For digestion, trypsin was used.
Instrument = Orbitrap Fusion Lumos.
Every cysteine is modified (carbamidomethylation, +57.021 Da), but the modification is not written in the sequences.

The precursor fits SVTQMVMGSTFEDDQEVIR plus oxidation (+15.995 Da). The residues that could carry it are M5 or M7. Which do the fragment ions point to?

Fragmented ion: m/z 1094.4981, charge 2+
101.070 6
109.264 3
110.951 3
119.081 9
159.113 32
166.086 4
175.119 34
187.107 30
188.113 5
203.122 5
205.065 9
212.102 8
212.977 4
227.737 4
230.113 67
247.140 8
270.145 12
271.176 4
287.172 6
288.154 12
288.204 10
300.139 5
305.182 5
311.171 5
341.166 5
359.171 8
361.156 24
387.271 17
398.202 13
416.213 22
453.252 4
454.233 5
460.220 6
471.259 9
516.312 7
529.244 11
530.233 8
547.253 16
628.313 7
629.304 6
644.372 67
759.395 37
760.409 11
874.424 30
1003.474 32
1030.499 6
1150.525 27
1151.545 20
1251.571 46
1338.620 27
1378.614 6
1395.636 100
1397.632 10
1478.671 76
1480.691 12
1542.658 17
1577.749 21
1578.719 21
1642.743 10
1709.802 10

On the basis of b5 at 547.253 and y13 at 1542.658, the site that fits is M7, not M5. With the modification at M7, the peptide reads SVTQMVM(ox)GSTFEDDQEVIR.

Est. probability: 0.99
Fragment annotation: [(1395.636, "y12"), (1478.671, "y13-CH4SO"), (230.113, "TQ internal"), (644.372, "y5"), (1251.571, "y10"), (759.395, "y6"), (175.119, "y1"), (159.113, "a2"), (1003.474, "y8"), (874.424, "y7"), (187.107, "b2"), (1150.525, "y9"), (1338.620, "y11"), (361.156, "TQM internal"), (416.213, "b4"), (1577.749, "y14-CH4SO"), (387.271, "y3"), (1542.658, "y13"), (547.253, "b5"), (398.202, "b4-H2O"), (288.154, "b3"), (270.145, "b3-H2O"), (529.244, "b5-H2O"), (288.204, "y2"), (205.065, "M(ox)G internal"), (359.171, "QMV internal"), (530.233, "b5-NH3"), (212.102, "TQ-H2O internal"), (516.312, "y4"), (628.313, "b6-H2O"), (1378.614, "y12-NH3"), (101.070, "imm Q"), (629.304, "b6-NH3"), (460.220, "VTQM internal"), (271.176, "y2-NH3")]